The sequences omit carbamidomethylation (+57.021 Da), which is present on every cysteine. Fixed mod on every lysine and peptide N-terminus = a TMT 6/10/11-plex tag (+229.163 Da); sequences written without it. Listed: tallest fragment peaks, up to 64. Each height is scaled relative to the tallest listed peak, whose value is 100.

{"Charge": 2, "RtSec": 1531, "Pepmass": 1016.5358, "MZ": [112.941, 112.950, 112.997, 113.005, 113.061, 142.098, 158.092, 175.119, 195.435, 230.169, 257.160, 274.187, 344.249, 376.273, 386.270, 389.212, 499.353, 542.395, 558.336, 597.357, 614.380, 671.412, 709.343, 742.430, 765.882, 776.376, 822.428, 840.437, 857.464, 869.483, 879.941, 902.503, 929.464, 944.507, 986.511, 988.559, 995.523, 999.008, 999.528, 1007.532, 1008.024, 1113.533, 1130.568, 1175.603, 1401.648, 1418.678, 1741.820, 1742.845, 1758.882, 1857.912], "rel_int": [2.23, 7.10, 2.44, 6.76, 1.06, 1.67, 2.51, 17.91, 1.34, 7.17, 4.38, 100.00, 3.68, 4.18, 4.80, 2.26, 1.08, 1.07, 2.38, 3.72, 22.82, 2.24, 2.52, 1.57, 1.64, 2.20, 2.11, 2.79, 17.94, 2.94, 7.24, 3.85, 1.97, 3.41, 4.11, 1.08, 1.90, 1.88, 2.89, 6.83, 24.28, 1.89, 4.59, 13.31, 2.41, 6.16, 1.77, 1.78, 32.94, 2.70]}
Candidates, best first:
1. RLDQDSGEWTLLDVR, secure
Elemental formula: C85[13C]4H143N24[15N]O29
Cleavages seen: 12 of 14
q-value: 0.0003
Neutral mass: 2031.057 Da
Fragment ions:
- y1-NH3, 158.092
- y1, 175.119
- intact tag, 230.169
- y2-NH3, 257.160
- y2, 274.187
- b1, 386.270
- y3, 389.212
- b2, 499.353
- b3-NH3, 597.357
- b3, 614.380
- b10 2+, 709.343
- b4, 742.430
- b11 2+, 765.882
- b12 2+, 822.428
- b5-NH3, 840.437
- b5, 857.464
- b13 2+, 879.941
- y7, 902.503
- b14 2+, 929.464
- b6, 944.507
- precursor-H2O 2+, 1007.532
- precursor-NH3 2+, 1008.024
- b8-NH3, 1113.533
- b8, 1130.568
- y10, 1175.603
- y12-NH3, 1401.648
- y12, 1418.678
- b13, 1758.882

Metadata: Taxon: Qipengyuania flava. The study asks how the cold-seep bacterium Erythrobacter flavus 21-3, which lacks the Sox complex, oxidises thiosulfate and makes zero-valent sulfur. TMT proteomics compared cells grown in 2216E medium with or without 40 mM thiosulfate, harvested at 18 h and 36 h, in three biological replicates. Candidate genes were then tested with knockout mutants. Recorded for this sample: strain: 21-3; genome: CP032228; material: cells; genotype: wild type; medium: 2216E marine broth in artificial seawater. The proteins underwent trypsin digestion. Spectra from Q Exactive Plus, fragmentation method HCD.